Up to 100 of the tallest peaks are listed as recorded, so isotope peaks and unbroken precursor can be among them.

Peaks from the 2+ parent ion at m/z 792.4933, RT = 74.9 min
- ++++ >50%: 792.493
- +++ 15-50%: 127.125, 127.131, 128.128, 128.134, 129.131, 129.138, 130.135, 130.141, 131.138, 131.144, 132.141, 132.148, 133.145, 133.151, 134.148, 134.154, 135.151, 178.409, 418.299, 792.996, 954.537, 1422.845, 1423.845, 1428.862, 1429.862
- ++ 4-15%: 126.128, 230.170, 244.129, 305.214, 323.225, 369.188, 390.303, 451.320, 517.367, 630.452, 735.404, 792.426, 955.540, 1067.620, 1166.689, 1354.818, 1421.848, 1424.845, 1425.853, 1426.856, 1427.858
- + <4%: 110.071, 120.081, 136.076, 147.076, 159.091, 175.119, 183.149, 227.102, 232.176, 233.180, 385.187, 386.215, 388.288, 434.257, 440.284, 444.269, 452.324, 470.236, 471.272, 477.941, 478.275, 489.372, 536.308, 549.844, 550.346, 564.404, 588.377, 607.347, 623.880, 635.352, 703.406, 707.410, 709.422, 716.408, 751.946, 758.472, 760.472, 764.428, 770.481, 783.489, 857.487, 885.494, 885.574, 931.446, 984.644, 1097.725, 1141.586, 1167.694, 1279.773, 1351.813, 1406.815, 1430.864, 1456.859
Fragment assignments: 175.119 y1 +R; 386.215 y3 +PN; 857.487 y8; 954.537 y9 +P; 1067.620 y10 +L; 1166.689 y11 +V; 418.299 b1 +(+304.21)-L; 517.367 b2 +V; 630.452 b3 +L; 885.574 b6 +PSA; 984.644 b7 +V; 1097.725 b8 +L; 369.188 y3-17; 470.236 y4-17; 390.303 a1; 489.372 a2; 783.489 precursor-18(2+); 792.493 precursor(2+); 305.214 intact tag; 126.128 reporter; 127.125 reporter; 127.131 reporter; 128.128 reporter; 128.134 reporter; 129.131 reporter; 129.138 reporter; 130.135 reporter; 130.141 reporter; 131.138 reporter; 131.144 reporter; 132.141 reporter; 132.148 reporter; 133.145 reporter; 133.151 reporter; 134.148 reporter; 134.154 reporter; 135.151 reporter; 792.996 precursor(2+) M+1; 955.540 y9 M+1; 1167.694 y11 M+1
Call: (+304.21)-LVLPSAVLTPNR (near certain)
Modifications: a TMTpro tag on the N-terminus
Calculated monoisotopic mass: 1582.9731 Da
Precursor error: -0.7 ppm
Share of listed intensity explained: 64%
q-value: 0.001
Protein's organism: Homo sapiens
Termini: one end was not made by the enzyme
Stretches of unproven order: S5-A6, P10-N11

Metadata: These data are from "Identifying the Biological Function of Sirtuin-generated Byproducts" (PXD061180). The analysed material came from Homo sapiens. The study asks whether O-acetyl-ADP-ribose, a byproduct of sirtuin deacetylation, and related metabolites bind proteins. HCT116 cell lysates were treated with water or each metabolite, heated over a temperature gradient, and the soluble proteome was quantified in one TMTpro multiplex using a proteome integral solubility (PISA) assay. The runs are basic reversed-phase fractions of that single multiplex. Experimental condition: strain: HCT116; material: cell lysate; extract: soluble fraction after 48-58 °C heat gradient; multiplexed treatments: water control, O-acetyl-ADP-ribose, ADP-ribose, nicotinamide, NAD, AMP (1 mM each). Protease: trypsin. Spectra from Orbitrap Fusion Lumos, fragmentation method HCD.